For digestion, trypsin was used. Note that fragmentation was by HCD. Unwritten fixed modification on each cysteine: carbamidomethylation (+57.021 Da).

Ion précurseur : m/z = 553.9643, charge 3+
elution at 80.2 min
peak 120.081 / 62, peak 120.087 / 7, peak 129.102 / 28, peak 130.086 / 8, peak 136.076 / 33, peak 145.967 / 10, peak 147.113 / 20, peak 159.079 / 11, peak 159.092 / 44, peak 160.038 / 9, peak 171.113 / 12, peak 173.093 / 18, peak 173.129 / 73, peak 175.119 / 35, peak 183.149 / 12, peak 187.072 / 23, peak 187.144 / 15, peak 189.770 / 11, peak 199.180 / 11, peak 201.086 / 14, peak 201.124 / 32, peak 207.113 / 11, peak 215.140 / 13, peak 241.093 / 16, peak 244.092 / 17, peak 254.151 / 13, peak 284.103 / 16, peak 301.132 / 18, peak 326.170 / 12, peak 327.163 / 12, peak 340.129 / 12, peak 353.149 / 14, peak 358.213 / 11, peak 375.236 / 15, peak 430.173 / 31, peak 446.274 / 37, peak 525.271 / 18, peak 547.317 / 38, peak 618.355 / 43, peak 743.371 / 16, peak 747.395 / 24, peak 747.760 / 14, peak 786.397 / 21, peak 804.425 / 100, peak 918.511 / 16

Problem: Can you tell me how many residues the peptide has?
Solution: The peptide is 15 residues long.

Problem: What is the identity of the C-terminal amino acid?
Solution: Arginine, i.e. R.

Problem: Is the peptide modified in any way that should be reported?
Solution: No, none.

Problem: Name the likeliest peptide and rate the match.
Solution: TVWNELIGEATALSR
Assignment confidence: confident, 99%

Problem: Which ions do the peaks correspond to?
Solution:
| m/z | ion |
|---|---|
| 159.092 | immonium W |
| 171.113 | int. IG |
| 173.093 | int. AT |
| 173.129 | a2 |
| 175.119 | y1 |
| 187.072 | int. GE |
| 201.086 | int. EA |
| 201.124 | b2 |
| 244.092 | int. NE |
| 301.132 | int. WN |
| 358.213 | y3-NH3 |
| 375.236 | y3 |
| 430.173 | int. WNE |
| 446.274 | y4 |
| 547.317 | y5 |
| 618.355 | y6 |
| 743.371 | b6 |
| 747.395 | y7 |
| 786.397 | y8-H2O |
| 804.425 | y8 |